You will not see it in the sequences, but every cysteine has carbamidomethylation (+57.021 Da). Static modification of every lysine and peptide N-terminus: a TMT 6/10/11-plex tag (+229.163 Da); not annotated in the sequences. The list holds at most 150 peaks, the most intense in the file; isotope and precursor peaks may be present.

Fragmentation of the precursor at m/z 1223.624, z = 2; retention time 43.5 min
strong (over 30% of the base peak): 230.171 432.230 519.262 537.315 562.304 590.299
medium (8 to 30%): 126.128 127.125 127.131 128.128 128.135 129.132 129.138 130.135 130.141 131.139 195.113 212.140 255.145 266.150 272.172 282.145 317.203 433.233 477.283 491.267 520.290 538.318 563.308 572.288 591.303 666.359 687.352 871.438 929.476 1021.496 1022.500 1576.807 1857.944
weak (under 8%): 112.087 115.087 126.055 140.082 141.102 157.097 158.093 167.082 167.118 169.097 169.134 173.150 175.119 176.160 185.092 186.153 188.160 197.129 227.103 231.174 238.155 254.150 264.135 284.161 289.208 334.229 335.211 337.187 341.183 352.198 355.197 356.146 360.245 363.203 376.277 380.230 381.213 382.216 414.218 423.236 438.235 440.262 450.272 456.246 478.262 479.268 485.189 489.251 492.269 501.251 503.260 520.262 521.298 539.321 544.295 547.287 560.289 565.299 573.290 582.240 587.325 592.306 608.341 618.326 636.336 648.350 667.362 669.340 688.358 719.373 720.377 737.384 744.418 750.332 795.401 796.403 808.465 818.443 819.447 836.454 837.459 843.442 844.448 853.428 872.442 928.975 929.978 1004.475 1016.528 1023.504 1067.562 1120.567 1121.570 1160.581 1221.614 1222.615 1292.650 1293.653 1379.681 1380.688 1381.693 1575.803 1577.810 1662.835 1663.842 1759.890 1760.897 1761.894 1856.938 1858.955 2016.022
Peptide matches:
  SDSAPPSPVSATVPEEEPPAPR | 99%
Modified residues: only the fixed ones
Calculated mass: 2445.2226 Da
Cleavages seen: 18 of 21
Species: Mus musculus
Observed mass: 2445.233 Da
Order taken from the database: P8-V9, P14-E15, P19-A20
What each peak is:
| m/z | ion |
|---|---|
| 112.087 | imm(R-NH3) |
| 126.128 | tag reporter |
| 127.125 | tag reporter |
| 127.131 | tag reporter |
| 128.128 | tag reporter |
| 128.135 | tag reporter |
| 129.132 | tag reporter |
| 129.138 | tag reporter |
| 130.135 | tag reporter |
| 130.141 | tag reporter |
| 131.139 | tag reporter |
| 141.102 | int AP-CO |
| 157.097 | int PS-CO |
| 158.093 | y1-NH3 |
| 167.082 | int PS-H2O |
| 167.118 | int PP-CO |
| 169.097 | int AP |
| 169.134 | int PV-CO |
| 175.119 | y1 |
| 185.092 | int PS |
| 195.113 | int PP |
| 197.129 | int PV |
| 227.103 | int PE |
| 230.171 | cleaved tag |
| 231.174 | cleaved tag isotope |
| 255.145 | y2-NH3 |
| 264.135 | int PPS-H2O |
| 266.150 | int APP |
| 272.172 | y2 |
| 282.145 | int PPS |
| 284.161 | int SPV |
| 289.208 | a1 |
| 317.203 | b1 |
| 355.197 | int PVSA |
| 356.146 | int PEE |
| 363.203 | int PPAP |
| 381.213 | int PSPV |
| 382.216 | int PSPV isotope |
| 414.218 | b2-H2O |
| 423.236 | y4-NH3 |
| 432.230 | b2 |
| 433.233 | b2 isotope |
| 440.262 | y4 |
| 456.246 | int PVSAT |
| 485.189 | int PEEE |
| 491.267 | a3 |
| 492.269 | a3 isotope |
| 501.251 | b3-H2O |
| 519.262 | b3 |
| 520.262 | b3 isotope |
| 520.290 | y5-NH3 |
| 521.298 | y5-NH3 isotope |
| 537.315 | y5 |
| 538.318 | y5 isotope |
| 539.321 | y5 2nd isotope |
| 562.304 | a4 |
| 563.308 | a4 isotope |
| 565.299 | int PPSPVS |
| 572.288 | b4-H2O |
| 573.290 | b4-H2O isotope |
| 582.240 | int PEEEP |
| 590.299 | b4 |
| 591.303 | b4 isotope |
| 592.306 | b4 2nd isotope |
| 648.350 | y6-H2O |
| 666.359 | y6 |
| 667.362 | y6 isotope |
| 669.340 | b5-H2O |
| 687.352 | b5 |
| 688.358 | b5 isotope |
| 795.401 | y7 |
| 796.403 | y7 isotope |
| 843.442 | a7 |
| 844.448 | a7 isotope |
| 853.428 | b7-H2O |
| 871.438 | b7 |
| 872.442 | b7 isotope |
| 928.975 | y18++ |
| 929.476 | y18++ isotope |
| 929.978 | y18++ 2nd isotope |
| 1004.475 | y9-NH3 |
| 1021.496 | y9 |
| 1022.500 | y9 isotope |
| 1023.504 | y9 2nd isotope |
| 1067.562 | b9 |
| 1120.567 | y10 |
| 1121.570 | y10 isotope |
| 1221.614 | y11 |
| 1222.615 | y11 isotope |
| 1292.650 | y12 |
| 1293.653 | y12 isotope |
| 1379.681 | y13 |
| 1380.688 | y13 isotope |
| 1381.693 | y13 2nd isotope |
| 1575.803 | y15 |
| 1576.807 | y15 isotope |
| 1577.810 | y15 2nd isotope |
| 1662.835 | y16 |
| 1663.842 | y16 isotope |
| 1759.890 | y17 |
| 1760.897 | y17 isotope |
| 1761.894 | y17 2nd isotope |
| 1856.938 | y18 |
| 1857.944 | y18 isotope |
| 1858.955 | y18 2nd isotope |

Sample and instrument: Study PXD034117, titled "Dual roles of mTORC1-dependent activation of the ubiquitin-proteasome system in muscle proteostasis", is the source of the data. The material is from Mus musculus. Experimental condition: material: skeletal muscle. The peptides come from proteins digested with trypsin. Acquisition was done on Q Exactive HF.